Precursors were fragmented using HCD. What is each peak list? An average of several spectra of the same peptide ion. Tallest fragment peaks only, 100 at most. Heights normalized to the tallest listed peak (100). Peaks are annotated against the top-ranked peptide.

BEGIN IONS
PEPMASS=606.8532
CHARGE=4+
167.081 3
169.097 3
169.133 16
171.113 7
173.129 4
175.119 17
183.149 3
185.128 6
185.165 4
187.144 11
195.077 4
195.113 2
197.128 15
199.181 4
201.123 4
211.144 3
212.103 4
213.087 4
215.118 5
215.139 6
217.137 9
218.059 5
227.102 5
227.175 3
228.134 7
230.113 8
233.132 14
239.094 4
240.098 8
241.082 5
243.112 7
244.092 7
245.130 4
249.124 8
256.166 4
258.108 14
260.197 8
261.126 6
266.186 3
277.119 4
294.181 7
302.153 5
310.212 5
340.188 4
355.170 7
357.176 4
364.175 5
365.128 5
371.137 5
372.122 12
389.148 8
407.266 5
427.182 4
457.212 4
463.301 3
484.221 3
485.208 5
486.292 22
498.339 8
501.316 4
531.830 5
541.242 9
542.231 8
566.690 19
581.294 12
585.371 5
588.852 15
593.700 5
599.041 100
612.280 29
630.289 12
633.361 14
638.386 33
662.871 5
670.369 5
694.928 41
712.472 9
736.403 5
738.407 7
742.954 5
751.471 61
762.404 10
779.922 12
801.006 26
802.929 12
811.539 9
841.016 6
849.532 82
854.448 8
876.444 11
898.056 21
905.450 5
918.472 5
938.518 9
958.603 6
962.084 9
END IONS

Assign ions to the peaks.
int(AP) 169.10 | int(PV-28) 169.13 | int(LG) 171.11 | int(LS-28) 173.13 | y1 175.12 | int(PL-28) 183.15 | int(AL) 185.13 | int(PP) 195.11 | int(PV) 197.13 | int(LL-28) 199.18 | int(LS) 201.12 | int(PL) 211.14 | int(ML-28) 217.14 | int(LL) 227.18 | a2 230.11 | b2-18 240.10 | b2-17 241.08 | int(ML) 245.13 | b2 258.11 | int(PPV) 294.18 | int(MLG) 302.15 | int(PVL) 310.21 | b3-18 371.14 | b3-17 372.12 | b3 389.15 | int(PPVL) 407.27 | y8^2 463.30 | b4-18 484.22 | b4-17 485.21 | y13^3 501.32 | y9^2 531.83 | b5-18 541.24 | b5-17 542.23 | y15^3 566.69 | y5 585.37 | y10^2 588.85 | y16^3 599.04 | b6-18 612.28 | b6 630.29 | y11^2 638.39 | y12^2 694.93 | y13-17^2 742.95 | y13^2 751.47 | y14^2 801.01 | y15-17^2 841.02 | y15^2 849.53 | y16^2 898.06 | b9-18 905.45 | y18^2 962.08

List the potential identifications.
* QEMLGAPPVLLVNHALRPLLSR: 99%

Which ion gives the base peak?
The ion at m/z 599.041 is y16^3, corresponding to the last 16 residues (PPVLLVNHALRPLLSR), charge 3+.